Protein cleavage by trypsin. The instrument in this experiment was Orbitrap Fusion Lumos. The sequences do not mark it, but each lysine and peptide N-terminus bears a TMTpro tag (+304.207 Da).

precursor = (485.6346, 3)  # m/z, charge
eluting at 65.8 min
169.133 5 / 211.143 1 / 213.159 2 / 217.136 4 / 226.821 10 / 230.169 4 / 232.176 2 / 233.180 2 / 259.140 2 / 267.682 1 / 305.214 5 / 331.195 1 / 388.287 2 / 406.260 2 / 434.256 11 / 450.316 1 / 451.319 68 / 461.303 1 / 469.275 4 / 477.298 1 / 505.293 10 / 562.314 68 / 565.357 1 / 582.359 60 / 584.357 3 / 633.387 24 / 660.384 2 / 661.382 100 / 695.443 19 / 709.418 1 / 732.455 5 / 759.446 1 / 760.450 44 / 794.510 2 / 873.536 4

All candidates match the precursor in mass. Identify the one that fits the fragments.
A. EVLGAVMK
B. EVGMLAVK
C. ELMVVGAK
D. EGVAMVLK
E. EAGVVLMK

Option E, EAGVVLMK.

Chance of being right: 99%
Matched peaks: 661.382: b4 | 562.314: b3 | 451.319: y1 | 582.359: y2 | 760.450: b5 | 633.387: a4 | 695.443: y3 | 434.256: b1 | 505.293: b2 | 305.214: whole tag | 732.455: a5 | 873.536: b6 | 213.159: internal VL | 794.510: y4 | 406.260: a1 | 477.298: a2